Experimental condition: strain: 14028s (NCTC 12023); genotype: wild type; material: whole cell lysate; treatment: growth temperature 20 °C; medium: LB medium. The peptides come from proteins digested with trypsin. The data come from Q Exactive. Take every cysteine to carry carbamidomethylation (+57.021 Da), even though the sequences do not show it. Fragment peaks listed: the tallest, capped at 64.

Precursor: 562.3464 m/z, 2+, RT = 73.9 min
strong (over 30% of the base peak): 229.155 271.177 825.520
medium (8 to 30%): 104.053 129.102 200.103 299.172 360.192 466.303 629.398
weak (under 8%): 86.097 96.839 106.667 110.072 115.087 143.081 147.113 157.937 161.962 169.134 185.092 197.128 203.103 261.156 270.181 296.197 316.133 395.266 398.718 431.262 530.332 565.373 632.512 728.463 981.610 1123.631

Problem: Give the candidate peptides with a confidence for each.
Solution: AAGVPVVVAVNK
How sure: secure, 99%
Alternatives: nothing close

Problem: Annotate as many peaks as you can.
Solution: 147.113 [y1] | 261.156 [y2] | 431.262 [y4] | 530.332 [y5] | 629.398 [y6] | 728.463 [y7] | 825.520 [y8] | 981.610 [y10] | 143.081 [b2] | 200.103 [b3] | 299.172 [b4] | 129.102 [y1-H2O] | 115.087 [a2] | 271.177 [a4] | 169.134 [int(VP-CO)] | 197.128 [int(VP)] | 270.181 [int(VVA)] | 296.197 [int(VPV)] | 395.266 [int(VPVV)] | 466.303 [int(PVVVA)] | 565.373 [int(PVVVAV)]